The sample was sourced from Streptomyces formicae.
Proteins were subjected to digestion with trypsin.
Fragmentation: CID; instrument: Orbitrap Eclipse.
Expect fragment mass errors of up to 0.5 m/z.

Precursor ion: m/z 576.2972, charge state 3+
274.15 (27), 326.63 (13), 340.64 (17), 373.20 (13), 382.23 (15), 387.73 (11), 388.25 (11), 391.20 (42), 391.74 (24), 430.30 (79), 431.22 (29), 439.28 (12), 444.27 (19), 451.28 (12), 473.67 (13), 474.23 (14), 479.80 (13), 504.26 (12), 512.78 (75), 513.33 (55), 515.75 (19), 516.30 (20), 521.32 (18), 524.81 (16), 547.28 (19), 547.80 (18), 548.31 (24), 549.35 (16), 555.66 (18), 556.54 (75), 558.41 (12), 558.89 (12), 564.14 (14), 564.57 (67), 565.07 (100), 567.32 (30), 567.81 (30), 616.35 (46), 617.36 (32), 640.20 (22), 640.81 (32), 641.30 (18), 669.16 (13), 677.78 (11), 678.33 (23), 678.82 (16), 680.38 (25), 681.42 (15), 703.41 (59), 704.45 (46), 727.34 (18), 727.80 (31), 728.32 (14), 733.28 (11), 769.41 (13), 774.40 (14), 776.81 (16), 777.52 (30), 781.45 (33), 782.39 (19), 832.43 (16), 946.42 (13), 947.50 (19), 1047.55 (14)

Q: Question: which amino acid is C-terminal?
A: That is arginine (R).

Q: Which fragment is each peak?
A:
mz,ion
274.15,y2 +VR
373.20,y3 +V
430.30,y4 +G
616.35,y5 +W
703.41,y6 +S
832.43,y7 +E
946.42,y8 +N
474.23,y8(2+)
1047.55,y9 +T
567.32,b2 +(+304.21)-M(+15.99)D
680.38,b3 +L
781.45,b4 +T
512.78,b6(2+) +NE
556.54,b7(2+) +S
677.78,b9(2+) +WG
727.80,b10(2+) +V
776.81,b11(2+) +V
431.22,y4 13C
782.39,b4 13C

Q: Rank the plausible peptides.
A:
- (+304.21)-M(+15.99)DLTNESWGVVR (confidence 0.99)

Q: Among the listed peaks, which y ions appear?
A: y2, y3, y4, y5, y6, y7, y8 and y9.

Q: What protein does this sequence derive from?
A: Transcription termination/antitermination protein NusG (nusG, A0ABY3WH70), residues 177 to 188.

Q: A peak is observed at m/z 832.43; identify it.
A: m/z 832.43 represents y7, namely the last 7 residues (ESWGVVR), charge 1+.

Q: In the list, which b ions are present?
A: b2, b3, b4, b6, b7, b9, b10 and b11.